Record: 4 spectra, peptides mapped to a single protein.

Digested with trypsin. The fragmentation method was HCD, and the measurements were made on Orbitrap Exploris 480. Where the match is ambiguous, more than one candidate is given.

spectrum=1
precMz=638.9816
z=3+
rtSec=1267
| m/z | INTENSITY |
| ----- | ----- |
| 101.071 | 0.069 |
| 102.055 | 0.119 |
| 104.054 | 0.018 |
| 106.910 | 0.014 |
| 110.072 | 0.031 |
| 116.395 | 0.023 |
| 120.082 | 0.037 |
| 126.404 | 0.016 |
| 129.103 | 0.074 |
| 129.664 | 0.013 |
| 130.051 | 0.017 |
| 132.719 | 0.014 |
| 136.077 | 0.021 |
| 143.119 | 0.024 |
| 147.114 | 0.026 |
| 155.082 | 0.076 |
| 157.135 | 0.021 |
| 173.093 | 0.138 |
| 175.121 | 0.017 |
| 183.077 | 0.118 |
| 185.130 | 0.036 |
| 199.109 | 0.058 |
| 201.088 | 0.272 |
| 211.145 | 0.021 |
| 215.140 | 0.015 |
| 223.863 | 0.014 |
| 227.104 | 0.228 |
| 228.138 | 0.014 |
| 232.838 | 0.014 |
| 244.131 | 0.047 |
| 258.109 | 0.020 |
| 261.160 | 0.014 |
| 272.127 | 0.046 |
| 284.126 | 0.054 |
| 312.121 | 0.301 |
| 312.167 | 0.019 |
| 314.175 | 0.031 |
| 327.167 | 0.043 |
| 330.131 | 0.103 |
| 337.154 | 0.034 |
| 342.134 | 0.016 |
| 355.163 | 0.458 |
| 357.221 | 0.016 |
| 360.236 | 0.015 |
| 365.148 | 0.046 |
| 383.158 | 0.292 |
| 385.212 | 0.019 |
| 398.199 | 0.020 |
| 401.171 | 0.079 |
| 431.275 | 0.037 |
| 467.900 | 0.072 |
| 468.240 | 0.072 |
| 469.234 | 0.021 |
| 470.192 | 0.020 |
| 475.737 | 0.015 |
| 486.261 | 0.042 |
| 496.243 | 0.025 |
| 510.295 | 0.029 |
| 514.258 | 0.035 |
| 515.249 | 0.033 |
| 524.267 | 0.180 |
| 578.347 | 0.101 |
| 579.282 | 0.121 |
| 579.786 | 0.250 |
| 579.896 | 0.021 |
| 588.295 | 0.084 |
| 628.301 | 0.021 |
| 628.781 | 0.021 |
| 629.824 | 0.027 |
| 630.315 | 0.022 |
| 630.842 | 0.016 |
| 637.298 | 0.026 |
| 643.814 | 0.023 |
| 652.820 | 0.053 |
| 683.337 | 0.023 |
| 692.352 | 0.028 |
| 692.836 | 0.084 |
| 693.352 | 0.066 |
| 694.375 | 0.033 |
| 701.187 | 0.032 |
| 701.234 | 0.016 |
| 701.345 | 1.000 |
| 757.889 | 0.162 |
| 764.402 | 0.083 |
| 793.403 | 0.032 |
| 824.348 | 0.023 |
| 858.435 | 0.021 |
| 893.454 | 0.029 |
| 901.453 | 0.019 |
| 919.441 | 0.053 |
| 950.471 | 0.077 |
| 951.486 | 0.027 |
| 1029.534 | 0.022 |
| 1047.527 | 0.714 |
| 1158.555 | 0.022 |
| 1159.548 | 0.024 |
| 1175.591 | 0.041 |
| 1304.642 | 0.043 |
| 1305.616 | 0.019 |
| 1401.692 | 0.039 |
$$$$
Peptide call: EAEALPEQPGEADFAGRK
ID confidence: 0.99
Assigned peaks: 147.11 y1+, 360.24 y3+, 431.28 y4+, 578.35 y5+, 764.40 y7+, 893.45 y8+, 950.47 y9+, 475.74 y9++, 1047.53 y10+, 524.27 y10++, 1175.59 y11+, 588.30 y11++, 1304.64 y12+, 652.82 y12++, 1401.69 y13+, 701.35 y13++, 757.89 y14++, 793.40 y15++, 201.09 b2+, 330.13 b3+, 401.17 b4+, 514.26 b5+, 129.10 y1-H2O+, 1029.53 y10-H2O+, 1158.56 y11-NH3+, 579.28 y11-H2O++, 579.79 y11-NH3++, 643.81 y12-H2O++, 692.35 y13-H2O++, 692.84 y13-NH3++, 183.08 b2-H2O+, 312.12 b3-H2O+, 383.16 b4-H2O+, 496.24 b5-H2O+, 102.06 a1+, 173.09 a2+, 486.26 a5+, 155.08 internal-PG, 157.14 internal-AL-CO, 185.13 internal-AL, 199.11 internal-PE-CO, 211.15 internal-LP, 227.10 internal-PE, 258.11 internal-EQ, 272.13 internal-AEA, 284.13 internal-PGE, 314.18 internal-EAL, 337.15 internal-PEQ-H2O, 355.16 internal-PEQ, 385.21 internal-AEAL, 470.19 internal-PGEAD, 101.07 immonium Q, 120.08 immonium F, 1159.55 y11-NH3+ isotope

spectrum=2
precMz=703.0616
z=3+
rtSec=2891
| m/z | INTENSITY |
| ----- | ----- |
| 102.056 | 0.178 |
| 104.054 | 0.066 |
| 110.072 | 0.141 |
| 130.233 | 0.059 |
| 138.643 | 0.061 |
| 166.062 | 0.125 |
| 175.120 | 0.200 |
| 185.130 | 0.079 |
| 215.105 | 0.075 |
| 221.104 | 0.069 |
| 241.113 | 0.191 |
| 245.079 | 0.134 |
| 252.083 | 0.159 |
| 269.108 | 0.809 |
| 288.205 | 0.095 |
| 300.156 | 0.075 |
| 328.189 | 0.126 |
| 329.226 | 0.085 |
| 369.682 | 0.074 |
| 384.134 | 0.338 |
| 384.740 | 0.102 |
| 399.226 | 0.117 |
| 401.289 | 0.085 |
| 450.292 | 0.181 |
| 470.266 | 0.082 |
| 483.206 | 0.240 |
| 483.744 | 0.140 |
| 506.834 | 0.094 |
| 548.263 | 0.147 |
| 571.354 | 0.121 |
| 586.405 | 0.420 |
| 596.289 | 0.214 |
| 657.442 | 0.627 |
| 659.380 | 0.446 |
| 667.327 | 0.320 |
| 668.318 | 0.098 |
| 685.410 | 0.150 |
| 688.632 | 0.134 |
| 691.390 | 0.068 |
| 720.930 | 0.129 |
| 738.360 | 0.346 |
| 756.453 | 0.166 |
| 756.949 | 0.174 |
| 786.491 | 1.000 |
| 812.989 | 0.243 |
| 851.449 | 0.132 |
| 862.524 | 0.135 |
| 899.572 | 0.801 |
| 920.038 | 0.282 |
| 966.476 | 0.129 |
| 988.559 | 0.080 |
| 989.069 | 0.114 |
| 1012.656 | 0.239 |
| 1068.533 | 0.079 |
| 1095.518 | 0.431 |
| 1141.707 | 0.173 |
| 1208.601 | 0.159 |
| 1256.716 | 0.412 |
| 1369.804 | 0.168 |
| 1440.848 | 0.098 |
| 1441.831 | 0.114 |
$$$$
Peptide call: MHDVLAALDELLEAGKIIR
ID confidence: 0.99
Assigned peaks: 175.12 y1+, 288.21 y2+, 401.29 y3+, 586.41 y5+, 657.44 y6+, 329.23 y6++, 786.49 y7+, 899.57 y8+, 450.29 y8++, 1012.66 y9+, 506.83 y9++, 1141.71 y10+, 571.35 y10++, 1256.72 y11+, 1369.80 y12+, 685.41 y12++, 1440.85 y13+, 720.93 y13++, 756.45 y14++, 812.99 y15++, 862.52 y16++, 920.04 y17++, 988.56 y18++, 659.38 y18+++, 269.11 b2+, 384.13 b3+, 483.21 b4+, 596.29 b5+, 667.33 b6+, 738.36 b7+, 369.68 b7++, 851.45 b8+, 966.48 b9+, 483.74 b9++, 1095.52 b10+, 548.26 b10++, 1208.60 b11+, 384.74 y7-H2O++, 241.11 a2+, 185.13 internal-LA, 215.11 internal-DV, 245.08 internal-DE, 300.16 internal-ALD, 328.19 internal-DVL, 399.23 internal-DVLA, 102.06 immonium E, 104.05 immonium M, 110.07 immonium H, 756.95 y14++ isotope, 989.07 y18++ isotope

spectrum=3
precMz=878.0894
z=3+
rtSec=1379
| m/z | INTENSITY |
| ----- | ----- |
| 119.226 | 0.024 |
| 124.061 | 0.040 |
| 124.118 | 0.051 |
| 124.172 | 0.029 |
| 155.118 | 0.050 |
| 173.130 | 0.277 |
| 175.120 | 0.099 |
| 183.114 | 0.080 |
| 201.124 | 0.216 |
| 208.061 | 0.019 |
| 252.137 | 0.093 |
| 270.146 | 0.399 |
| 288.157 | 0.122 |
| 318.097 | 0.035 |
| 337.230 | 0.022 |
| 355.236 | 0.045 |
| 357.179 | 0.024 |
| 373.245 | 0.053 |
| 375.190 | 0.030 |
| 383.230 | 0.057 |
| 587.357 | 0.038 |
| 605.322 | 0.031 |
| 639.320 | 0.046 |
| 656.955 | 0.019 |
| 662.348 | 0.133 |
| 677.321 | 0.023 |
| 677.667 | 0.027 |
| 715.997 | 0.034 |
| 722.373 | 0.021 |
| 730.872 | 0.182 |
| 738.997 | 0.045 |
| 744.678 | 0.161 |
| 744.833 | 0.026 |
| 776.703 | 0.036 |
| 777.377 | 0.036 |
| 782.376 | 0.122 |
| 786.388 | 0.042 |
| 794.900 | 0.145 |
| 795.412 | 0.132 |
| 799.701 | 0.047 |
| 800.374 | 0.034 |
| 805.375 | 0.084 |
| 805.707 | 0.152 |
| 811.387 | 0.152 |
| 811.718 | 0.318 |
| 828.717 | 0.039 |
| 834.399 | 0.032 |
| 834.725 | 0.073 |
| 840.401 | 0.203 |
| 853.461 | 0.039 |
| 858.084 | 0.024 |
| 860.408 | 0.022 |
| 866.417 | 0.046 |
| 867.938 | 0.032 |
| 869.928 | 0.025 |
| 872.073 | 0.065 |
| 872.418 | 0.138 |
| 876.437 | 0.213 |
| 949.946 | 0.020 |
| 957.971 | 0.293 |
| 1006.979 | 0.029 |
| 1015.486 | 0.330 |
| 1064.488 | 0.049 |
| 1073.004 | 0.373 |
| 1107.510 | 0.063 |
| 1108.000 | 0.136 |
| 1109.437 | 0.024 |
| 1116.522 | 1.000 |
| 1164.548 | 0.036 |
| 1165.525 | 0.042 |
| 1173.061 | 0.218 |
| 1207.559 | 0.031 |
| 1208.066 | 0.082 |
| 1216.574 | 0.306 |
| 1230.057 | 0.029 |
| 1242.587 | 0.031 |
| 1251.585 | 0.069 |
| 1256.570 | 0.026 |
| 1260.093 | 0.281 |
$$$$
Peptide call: LSSLSDDYYQHNAERHELLGER
ID confidence: 0.99
Assigned peaks: 175.12 y1+, 587.36 y5+, 853.46 y7+, 605.32 y10++, 662.35 y11++, 730.87 y12++, 794.90 y13++, 876.44 y14++, 957.97 y15++, 1015.49 y16++, 1073.00 y17++, 1116.52 y18++, 1173.06 y19++, 782.38 y19+++, 1216.57 y20++, 811.39 y20+++, 1260.09 y21++, 840.40 y21+++, 201.12 b2+, 288.16 b3+, 722.37 y12-NH3++, 786.39 y13-NH3++, 867.94 y14-NH3++, 1006.98 y16-NH3++, 1064.49 y17-NH3++, 1107.51 y18-H2O++, 1108.00 y18-NH3++, 1164.55 y19-NH3++, 1207.56 y20-H2O++, 1208.07 y20-NH3++, 1251.59 y21-NH3++, 183.11 b2-H2O+, 270.15 b3-H2O+, 383.23 b4-H2O+, 173.13 a2+, 872.42 prec-NH3+++, 318.10 internal-SDD, 375.19 internal-SSLS, 811.72 y20+++ isotope

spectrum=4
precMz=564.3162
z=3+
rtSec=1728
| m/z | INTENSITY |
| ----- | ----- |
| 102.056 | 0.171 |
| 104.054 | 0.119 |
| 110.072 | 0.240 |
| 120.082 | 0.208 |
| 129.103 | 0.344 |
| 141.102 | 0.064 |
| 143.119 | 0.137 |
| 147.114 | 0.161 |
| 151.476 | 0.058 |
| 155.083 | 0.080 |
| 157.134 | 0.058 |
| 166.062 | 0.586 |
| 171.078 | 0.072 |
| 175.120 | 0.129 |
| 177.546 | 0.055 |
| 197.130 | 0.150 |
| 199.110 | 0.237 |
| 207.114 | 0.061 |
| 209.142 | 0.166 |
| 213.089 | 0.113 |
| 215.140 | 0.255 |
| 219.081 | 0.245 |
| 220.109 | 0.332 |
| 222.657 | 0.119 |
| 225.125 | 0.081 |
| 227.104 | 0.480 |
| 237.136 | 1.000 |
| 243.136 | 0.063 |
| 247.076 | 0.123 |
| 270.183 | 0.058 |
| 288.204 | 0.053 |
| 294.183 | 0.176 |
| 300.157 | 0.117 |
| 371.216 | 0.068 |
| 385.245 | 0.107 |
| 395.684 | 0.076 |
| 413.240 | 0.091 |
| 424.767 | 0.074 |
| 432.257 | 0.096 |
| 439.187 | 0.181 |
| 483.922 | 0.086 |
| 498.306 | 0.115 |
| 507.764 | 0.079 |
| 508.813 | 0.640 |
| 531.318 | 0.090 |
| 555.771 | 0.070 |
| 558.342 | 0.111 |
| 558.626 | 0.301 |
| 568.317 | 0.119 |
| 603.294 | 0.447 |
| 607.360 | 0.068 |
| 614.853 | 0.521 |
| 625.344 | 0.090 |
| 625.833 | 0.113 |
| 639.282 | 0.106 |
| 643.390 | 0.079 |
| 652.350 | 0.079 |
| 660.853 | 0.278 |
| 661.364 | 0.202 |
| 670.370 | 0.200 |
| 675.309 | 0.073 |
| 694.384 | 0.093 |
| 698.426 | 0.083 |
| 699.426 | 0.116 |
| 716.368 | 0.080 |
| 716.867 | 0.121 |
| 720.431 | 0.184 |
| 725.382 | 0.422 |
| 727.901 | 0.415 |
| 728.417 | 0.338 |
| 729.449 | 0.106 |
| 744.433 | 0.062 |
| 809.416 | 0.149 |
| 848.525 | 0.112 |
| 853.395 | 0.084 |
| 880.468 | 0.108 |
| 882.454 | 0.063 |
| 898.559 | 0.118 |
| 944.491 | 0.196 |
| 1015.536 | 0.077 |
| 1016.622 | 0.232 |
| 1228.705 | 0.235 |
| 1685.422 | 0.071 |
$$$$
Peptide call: VHPEPDPAKLEALFK
ID confidence: 0.99
Assigned peaks: 147.11 y1+, 294.18 y2+, 720.43 y6+, 848.53 y7+, 424.77 y7++, 1016.62 y9+, 508.81 y9++, 1228.71 y11+, 614.85 y11++, 727.90 y13++, 237.14 b2+, 675.31 b6+, 129.10 y1-H2O+, 670.37 y12-H2O++, 209.14 a2+, 439.19 internal-PEPD, 102.06 immonium E, 110.07 immonium H, 120.08 immonium F
Probably co-isolated: IADLIPAMER, 2+, precursor 564.81. Ions: 175.12 y1+, 300.16 b3+, 413.24 b4+, 603.29 y5+, 944.49 y8+

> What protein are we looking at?
Ribonuclease R (rnr, A0A4P6HIZ6, Solidesulfovibrio carbinolicus).

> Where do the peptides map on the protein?
MHDVLAALDELLEAGKIIR (50-68), EAEALPEQPGEADFAGRK (246-263), VHPEPDPAKLEALFK (487-501), LSSLSDDYYQHNAERHELLGER (666-687).

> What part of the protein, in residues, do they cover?
The sequence coverage is 74 of 738 residues, equal to 10%.